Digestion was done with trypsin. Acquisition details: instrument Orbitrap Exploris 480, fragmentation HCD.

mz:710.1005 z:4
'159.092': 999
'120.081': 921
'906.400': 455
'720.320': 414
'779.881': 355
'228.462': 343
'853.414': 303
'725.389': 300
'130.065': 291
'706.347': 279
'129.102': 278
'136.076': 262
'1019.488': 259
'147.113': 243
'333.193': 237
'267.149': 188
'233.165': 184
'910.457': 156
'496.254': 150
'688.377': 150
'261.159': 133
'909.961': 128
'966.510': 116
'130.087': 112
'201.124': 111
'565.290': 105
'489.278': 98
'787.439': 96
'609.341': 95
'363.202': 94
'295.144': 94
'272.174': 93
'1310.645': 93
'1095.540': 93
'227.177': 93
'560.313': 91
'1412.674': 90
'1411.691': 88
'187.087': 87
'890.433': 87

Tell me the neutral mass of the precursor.
The expression (m/z − 1.00728) × 4 evaluates to 2836.373 Da.

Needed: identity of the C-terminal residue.
K, that is, lysine.

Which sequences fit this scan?
KEDFAEWLLFFTNTENKDIYWK
Estimated confidence: 99%

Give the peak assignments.
120.081 imm(F) | 129.102 y1-H2O | 130.087 y1-NH3 | 136.076 imm(Y) | 147.113 y1 | 159.092 imm(W) | 187.087 b3++ | 227.177 internal-LL | 233.165 internal-LF-CO | 261.159 internal-LF | 267.149 internal-FF-CO | 295.144 internal-FF | 333.193 y2 | 496.254 y3 | 609.341 y4 | 706.347 y11++ | 720.320 b6 | 779.881 y12++ | 853.414 y13++ | 906.400 b7 | 909.961 y14++ | 910.457 y14++ isotope | 966.510 y7 | 1019.488 b8 | 1095.540 y8 | 1310.645 y10 | 1411.691 y11

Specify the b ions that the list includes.
b3, b6, b7 and b8.

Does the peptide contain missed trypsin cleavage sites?
It contains 2, located after K1 and K17.